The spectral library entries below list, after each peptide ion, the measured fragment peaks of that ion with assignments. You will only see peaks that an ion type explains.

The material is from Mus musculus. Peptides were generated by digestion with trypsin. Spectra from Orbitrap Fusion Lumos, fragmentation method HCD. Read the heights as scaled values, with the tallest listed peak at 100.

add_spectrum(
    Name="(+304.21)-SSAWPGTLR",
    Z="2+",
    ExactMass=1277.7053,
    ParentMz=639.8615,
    peak_list=[(112.087, 15, "imm R-NH3"), (158.092, 13, "y1-NH3"), (159.091, 16, "imm W"), (175.119, 69, "y1"), (238.119, 13, "int PGT-H2O"), (256.129, 23, "int PGT"), (271.176, 11, "y2-NH3"), (288.202, 15, "y2"), (305.215, 36, "intact tag"), (369.214, 12, "int PGTL"), (371.240, 12, "y3-H2O"), (451.287, 11, "a2"), (479.281, 20, "b2"), (526.298, 58, "y5-NH3"), (543.325, 44, "y5"), (550.316, 57, "b3"), (630.855, 13, "precursor-H2O^2"), (708.399, 33, "a4"), (712.371, 12, "y6-NH3"), (729.407, 27, "y6"), (736.397, 100, "b4"), (800.444, 13, "y7"), (887.472, 20, "y8"), (890.472, 15, "b6"), (973.510, 11, "b7-H2O")]
)
Chance of being right: 0.99

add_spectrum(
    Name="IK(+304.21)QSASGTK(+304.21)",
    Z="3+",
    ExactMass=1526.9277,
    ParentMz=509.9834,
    peak_list=[(101.071, 39, "imm Q"), (198.087, 22, "int ASG-H2O"), (216.098, 8, "int ASG"), (246.108, 7, "int SAS"), (273.701, 6, "b2^2"), (296.193, 17, "y3-H2O^2"), (305.215, 52, "intact tag"), (339.708, 10, "y4-H2O^2"), (451.320, 79, "y1"), (482.773, 10, "y7-H2O^2"), (529.367, 11, "b2-NH3"), (534.360, 6, "y2-H2O"), (546.394, 100, "b2"), (552.368, 40, "y2"), (591.380, 14, "y3-H2O"), (609.390, 91, "y3"), (674.452, 7, "b3"), (678.411, 20, "y4-H2O"), (696.423, 99, "y4"), (767.459, 32, "y5"), (854.490, 22, "y6")]
)
Chance of being right: 0.99

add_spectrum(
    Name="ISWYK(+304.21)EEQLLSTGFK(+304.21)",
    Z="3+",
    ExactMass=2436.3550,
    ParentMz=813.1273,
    peak_list=[(101.071, 7, "imm Q"), (120.081, 13, "imm F"), (136.076, 17, "imm Y"), (159.092, 86, "imm W"), (173.129, 7, "a2"), (201.124, 11, "b2"), (214.155, 12, "int QL-CO"), (227.175, 7, "int LL"), (240.098, 8, "int EQ-H2O"), (242.150, 7, "int QL"), (246.124, 10, "int SW-CO"), (258.109, 17, "int EQ"), (274.119, 25, "int SW"), (305.215, 30, "intact tag"), (369.140, 12, "int EEQ-H2O"), (369.192, 23, "b3-H2O"), (387.153, 13, "int EEQ"), (451.320, 83, "y1"), (562.352, 18, "int K(+304.21)E"), (596.374, 28, "int YK(+304.21)"), (598.388, 34, "y2"), (655.411, 82, "y3"), (675.856, 6, "b8-H2O^2"), (684.858, 12, "b8^2"), (691.396, 17, "int K(+304.21)EE"), (725.417, 18, "int YK(+304.21)E"), (756.459, 56, "y4"), (782.455, 12, "int WYK(+304.21)"), (819.453, 22, "int K(+304.21)EEQ"), (825.478, 9, "y5-H2O"), (843.491, 100, "y5"), (854.462, 21, "int YK(+304.21)EE"), (869.483, 19, "int SWYK(+304.21)"), (938.566, 8, "y6-H2O"), (956.575, 40, "y6"), (982.568, 8, "b5"), (1069.659, 21, "y7"), (1111.615, 14, "b6"), (1197.720, 7, "y8"), (1240.648, 13, "b7"), (1368.709, 9, "b8")]
)
Chance of being right: 0.99